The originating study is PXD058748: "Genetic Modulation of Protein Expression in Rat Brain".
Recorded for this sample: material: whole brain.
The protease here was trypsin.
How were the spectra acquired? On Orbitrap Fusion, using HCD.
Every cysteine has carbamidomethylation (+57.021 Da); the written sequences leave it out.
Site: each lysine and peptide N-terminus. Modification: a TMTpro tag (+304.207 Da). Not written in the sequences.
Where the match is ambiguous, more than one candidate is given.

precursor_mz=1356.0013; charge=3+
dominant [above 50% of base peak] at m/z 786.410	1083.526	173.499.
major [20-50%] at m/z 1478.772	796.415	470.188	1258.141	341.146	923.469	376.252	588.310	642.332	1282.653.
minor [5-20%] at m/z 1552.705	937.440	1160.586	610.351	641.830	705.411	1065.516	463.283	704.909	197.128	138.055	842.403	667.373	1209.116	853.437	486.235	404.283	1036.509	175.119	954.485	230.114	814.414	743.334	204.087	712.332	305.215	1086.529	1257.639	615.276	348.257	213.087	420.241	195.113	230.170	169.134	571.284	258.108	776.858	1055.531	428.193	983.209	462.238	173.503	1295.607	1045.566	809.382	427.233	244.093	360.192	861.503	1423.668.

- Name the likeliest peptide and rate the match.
  1. ASFGEGTEPDQEPPPPYQEQVPVPVYHPTPSQTR: 0.99

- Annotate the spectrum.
  169.13: int VP-28; 175.12: y1; 195.11: int PP; 197.13: int VP; 213.09: int PD; 230.11: int QT; 244.09: int DQ; 258.11: int QE; 305.22: whole tag; 341.15: int PDQ; 348.26: a1; 360.19: int PVY; 376.25: b1; 462.24: y8^2+; 463.28: b2; 470.19: int EPDQ; 486.24: int PPYQ; 571.28: y5-17; 588.31: y5; 610.35: b3; 615.28: int PPYQE; 641.83: y11^2+; 642.33: y11^2+ 13C; 667.37: b4; 712.33: int PPPYQE; 743.33: int PPYQEQ; 786.41: y7; 796.42: b5; 853.44: b6; 923.47: y8; 954.49: b7; 1055.53: a8; 1065.52: b8-18; 1083.53: b8; 1086.53: y9; 1160.59: y20^2+; 1209.12: y21^2+; 1257.64: y22^2+; 1282.65: y11; 1295.61: b10; 1423.67: b11; 1478.77: y13; 1552.71: b12

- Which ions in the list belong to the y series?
  y1, y5, y7, y8, y9, y11, y13, y20, y21 and y22.

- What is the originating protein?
  RING finger protein 11 (Rnf11, A6JYZ1), residues 24 to 57 (other genes whose proteins hold it: 1).